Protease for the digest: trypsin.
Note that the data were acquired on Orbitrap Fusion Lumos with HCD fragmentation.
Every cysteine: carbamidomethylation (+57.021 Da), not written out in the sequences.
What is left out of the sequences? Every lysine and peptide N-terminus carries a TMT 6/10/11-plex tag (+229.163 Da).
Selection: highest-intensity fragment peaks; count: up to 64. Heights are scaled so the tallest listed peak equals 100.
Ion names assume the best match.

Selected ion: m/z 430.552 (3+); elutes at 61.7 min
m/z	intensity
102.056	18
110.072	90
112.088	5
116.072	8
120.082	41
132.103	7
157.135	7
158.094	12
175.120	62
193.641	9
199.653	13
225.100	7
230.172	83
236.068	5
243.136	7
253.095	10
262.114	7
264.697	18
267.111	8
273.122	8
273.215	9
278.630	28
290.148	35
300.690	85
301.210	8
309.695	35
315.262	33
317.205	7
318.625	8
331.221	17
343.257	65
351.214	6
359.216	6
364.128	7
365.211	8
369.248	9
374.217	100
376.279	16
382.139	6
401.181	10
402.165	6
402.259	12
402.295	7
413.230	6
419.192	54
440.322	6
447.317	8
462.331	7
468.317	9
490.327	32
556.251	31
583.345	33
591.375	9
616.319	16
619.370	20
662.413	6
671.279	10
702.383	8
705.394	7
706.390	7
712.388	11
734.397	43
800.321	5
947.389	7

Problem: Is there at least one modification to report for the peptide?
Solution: No modification to report.

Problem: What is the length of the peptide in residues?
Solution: Peptide length = 8 residues.

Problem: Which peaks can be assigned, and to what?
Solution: 102.056 [immonium E], 110.072 [immonium H], 112.088 [immonium R-NH3], 120.082 [immonium F], 158.094 [y1-NH3], 175.120 [y1], 225.100 [internal-DH-CO], 230.172 [cleaved tag], 253.095 [internal-DH], 267.111 [internal-HE], 273.122 [y2-NH3], 278.630 [y4^2], 290.148 [y2], 315.262 [a1], 343.257 [b1], 364.128 [internal-EDH-H2O], 382.139 [internal-EDH], 401.181 [y3-H2O], 402.165 [y3-NH3], 419.192 [y3], 462.331 [a2], 490.327 [b2], 556.251 [y4], 591.375 [a3], 619.370 [b3], 671.279 [y5], 734.397 [b4], 800.321 [y6], 947.389 [y7]

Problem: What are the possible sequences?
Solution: IFEDHEDR (firm, 99%)

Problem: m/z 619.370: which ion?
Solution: m/z 619.370 represents b3, namely the first 3 residues (IFE), charge 1+.

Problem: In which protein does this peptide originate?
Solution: Transposase IS200-like domain-containing protein (Dhaf_4538, B8FWP1), residues 26 to 33.

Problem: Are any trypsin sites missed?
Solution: Missed sites: 0.